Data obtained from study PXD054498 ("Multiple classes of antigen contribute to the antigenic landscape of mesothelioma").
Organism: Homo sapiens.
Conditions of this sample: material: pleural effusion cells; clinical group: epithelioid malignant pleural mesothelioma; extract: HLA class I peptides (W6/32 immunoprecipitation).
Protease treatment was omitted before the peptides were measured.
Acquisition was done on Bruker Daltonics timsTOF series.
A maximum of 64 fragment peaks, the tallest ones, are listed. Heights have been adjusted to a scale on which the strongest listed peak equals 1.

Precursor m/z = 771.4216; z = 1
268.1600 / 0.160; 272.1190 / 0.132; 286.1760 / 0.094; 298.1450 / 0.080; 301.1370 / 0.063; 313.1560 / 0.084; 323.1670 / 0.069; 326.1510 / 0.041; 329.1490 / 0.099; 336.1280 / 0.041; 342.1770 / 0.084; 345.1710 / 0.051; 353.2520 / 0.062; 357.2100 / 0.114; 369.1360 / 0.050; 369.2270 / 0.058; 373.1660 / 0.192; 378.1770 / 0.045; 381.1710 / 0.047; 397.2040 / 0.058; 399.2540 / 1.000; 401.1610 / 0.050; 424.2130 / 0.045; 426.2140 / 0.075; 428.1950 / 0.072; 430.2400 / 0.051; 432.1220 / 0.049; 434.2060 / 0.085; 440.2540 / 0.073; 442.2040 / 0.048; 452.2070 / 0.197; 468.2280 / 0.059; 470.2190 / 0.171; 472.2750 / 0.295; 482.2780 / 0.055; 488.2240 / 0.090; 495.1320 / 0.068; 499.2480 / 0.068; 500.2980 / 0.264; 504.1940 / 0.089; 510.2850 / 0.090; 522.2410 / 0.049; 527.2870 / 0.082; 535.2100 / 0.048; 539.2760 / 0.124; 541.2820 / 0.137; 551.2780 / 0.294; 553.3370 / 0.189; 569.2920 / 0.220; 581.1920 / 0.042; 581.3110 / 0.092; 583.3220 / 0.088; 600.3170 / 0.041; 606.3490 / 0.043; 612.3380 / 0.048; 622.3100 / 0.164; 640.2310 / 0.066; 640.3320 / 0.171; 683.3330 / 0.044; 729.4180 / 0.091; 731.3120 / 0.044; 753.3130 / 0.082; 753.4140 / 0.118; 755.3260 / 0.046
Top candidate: AEATPVAL
P(correct): 99%
Alternative assignments: none
Explained intensity: 51%; Measured neutral mass: 770.414 Da
Assigned peaks:
268.1600	PVA internal
272.1190	b3
345.1710	a4
373.1660	b4
399.2540	y4
452.2070	b5-H2O
470.2190	b5
482.2780	y5-H2O
500.2980	y5
541.2820	a6
551.2780	b6-H2O
553.3370	y6-H2O
569.2920	b6
622.3100	b7-H2O
640.3320	b7
753.4140	p-H2O